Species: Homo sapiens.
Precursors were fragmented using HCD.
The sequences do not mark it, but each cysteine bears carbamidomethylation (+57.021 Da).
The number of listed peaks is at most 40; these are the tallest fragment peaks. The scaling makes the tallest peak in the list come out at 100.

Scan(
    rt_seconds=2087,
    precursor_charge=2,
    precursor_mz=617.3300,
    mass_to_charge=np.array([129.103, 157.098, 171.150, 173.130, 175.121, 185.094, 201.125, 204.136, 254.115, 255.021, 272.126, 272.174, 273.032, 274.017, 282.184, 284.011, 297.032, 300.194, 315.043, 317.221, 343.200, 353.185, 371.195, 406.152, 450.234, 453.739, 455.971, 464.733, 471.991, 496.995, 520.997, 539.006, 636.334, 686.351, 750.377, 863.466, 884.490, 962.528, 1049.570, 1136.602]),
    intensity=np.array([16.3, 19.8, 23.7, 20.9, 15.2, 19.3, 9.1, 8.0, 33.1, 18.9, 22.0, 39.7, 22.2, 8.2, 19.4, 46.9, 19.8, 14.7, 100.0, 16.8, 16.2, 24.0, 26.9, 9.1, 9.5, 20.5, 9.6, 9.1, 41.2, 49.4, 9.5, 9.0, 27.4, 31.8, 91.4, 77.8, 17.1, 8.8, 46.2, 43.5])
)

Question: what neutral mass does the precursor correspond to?
First m/z − 1.00728, then × 2: 1232.645 Da.

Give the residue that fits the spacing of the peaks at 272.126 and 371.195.
Peak-to-peak difference 99.069; matches valine (V), residue mass 99.068.

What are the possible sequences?
PSSVINSVSTSR (confidence 0.99)

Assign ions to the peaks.
  175.121 y1
  450.234 y4
  636.334 y6
  750.377 y7
  863.466 y8
  962.528 y9
  1049.570 y10
  1136.602 y11
  185.094 b2
  272.126 b3
  371.195 b4
  254.115 b3-H2O
  353.185 b4-H2O
  157.098 a2
  343.200 a4
  282.184 int(SVI-H2O)
  300.194 int(SVI)

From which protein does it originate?
Transcription factor AP-4 (TFAP4, Q01664), residues 255 to 266.

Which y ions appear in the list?
y1, y4, y6, y7, y8, y9, y10 and y11.

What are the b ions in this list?
b2, b3 and b4.